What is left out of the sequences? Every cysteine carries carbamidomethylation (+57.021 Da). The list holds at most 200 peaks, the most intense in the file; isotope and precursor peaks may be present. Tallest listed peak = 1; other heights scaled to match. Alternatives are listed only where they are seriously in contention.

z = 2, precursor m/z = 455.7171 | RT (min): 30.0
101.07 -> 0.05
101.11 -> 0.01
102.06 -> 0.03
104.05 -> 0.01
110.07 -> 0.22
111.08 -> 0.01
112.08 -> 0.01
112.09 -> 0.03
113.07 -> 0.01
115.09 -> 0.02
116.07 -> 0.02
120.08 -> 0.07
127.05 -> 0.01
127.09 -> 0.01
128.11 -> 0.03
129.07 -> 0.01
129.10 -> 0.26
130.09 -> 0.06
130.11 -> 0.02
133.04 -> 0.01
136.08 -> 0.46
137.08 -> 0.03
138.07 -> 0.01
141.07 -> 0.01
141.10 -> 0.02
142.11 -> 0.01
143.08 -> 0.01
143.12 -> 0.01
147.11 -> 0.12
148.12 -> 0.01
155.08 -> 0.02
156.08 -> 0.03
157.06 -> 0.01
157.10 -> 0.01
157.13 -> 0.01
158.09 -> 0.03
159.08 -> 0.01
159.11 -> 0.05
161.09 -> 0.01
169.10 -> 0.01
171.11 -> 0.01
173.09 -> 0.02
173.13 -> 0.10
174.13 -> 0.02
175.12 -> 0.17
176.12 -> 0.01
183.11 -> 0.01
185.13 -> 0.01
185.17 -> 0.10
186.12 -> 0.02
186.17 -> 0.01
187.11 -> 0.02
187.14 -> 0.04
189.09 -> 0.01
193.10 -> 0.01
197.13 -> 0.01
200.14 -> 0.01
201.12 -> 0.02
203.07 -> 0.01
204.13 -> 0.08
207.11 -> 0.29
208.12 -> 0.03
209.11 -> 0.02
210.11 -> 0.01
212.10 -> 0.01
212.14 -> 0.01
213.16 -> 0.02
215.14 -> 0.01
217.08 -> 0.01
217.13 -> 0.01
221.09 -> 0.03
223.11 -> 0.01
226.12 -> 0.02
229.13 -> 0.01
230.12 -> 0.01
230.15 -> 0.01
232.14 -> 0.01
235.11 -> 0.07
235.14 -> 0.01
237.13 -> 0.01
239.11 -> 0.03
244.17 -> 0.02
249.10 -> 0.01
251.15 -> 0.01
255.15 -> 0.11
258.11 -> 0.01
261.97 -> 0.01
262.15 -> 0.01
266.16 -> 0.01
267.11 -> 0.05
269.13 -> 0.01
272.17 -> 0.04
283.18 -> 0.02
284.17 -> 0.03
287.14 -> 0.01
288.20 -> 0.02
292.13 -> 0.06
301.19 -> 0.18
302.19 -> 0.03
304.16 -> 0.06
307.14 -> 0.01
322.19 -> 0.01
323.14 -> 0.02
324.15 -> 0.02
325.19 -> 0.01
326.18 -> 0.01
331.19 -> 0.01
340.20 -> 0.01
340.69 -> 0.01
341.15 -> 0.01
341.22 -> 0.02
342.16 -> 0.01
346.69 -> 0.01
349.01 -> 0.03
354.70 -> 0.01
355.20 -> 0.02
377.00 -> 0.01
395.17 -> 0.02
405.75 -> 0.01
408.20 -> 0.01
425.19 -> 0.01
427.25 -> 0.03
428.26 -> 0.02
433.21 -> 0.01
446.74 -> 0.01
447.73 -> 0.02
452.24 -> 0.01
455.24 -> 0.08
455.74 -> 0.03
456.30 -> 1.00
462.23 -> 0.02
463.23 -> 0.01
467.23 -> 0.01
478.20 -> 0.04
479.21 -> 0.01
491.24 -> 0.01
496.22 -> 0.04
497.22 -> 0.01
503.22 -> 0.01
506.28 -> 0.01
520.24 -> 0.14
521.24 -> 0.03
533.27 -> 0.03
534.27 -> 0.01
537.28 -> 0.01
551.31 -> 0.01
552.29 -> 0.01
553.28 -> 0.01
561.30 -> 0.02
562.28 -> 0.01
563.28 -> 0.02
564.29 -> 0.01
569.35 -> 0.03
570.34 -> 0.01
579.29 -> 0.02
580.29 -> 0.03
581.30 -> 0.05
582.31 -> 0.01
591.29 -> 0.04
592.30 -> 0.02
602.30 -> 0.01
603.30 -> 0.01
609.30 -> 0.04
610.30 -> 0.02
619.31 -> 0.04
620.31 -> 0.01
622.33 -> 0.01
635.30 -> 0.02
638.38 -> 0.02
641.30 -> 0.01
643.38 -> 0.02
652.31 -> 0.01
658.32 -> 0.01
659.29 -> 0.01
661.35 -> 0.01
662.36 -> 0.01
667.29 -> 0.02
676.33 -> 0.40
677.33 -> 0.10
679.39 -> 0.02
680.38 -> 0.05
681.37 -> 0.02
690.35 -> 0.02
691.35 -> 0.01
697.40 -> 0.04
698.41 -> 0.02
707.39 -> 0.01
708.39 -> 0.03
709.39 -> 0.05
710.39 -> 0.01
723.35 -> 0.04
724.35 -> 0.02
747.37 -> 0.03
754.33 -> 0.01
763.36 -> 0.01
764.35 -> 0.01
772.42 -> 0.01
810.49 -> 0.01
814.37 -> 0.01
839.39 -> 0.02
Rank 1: AYGVSEER
Est. probability: 0.99
Modified residues: none
Molecular formula: C38H59N11O15
Calculated mass: 909.4192 Da
Intensity explained: 28%
Cleavages seen: 7 of 7
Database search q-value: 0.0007
From protein: Letm1 RBD domain-containing protein (A0A8R2AQE0)
Observed mass: 909.420 Da
Stretches of unproven order: none
Interpreted peaks: 175.12 [y1], 304.16 [y2], 433.21 [y3], 520.24 [y4], 619.31 [y5], 676.33 [y6], 839.39 [y7], 235.11 [b2], 292.13 [b3], 158.09 [y1-NH3], 287.14 [y2-NH3], 503.22 [y4-NH3], 658.32 [y6-H2O], 207.11 [a2], 102.06 [immonium E], 112.09 [immonium R-NH3], 136.08 [immonium Y], 137.08 [immonium Y iso1], 176.12 [y1 iso1], 208.12 [a2 iso1], 521.24 [y4 iso1], 620.31 [y5 iso1], 677.33 [y6 iso1]

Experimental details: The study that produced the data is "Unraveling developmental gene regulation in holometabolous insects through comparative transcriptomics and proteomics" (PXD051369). Sample origin: Bombyx mori. Digestion of the proteins employed trypsin. Instrument = Orbitrap Exploris 480; fragmentation = HCD.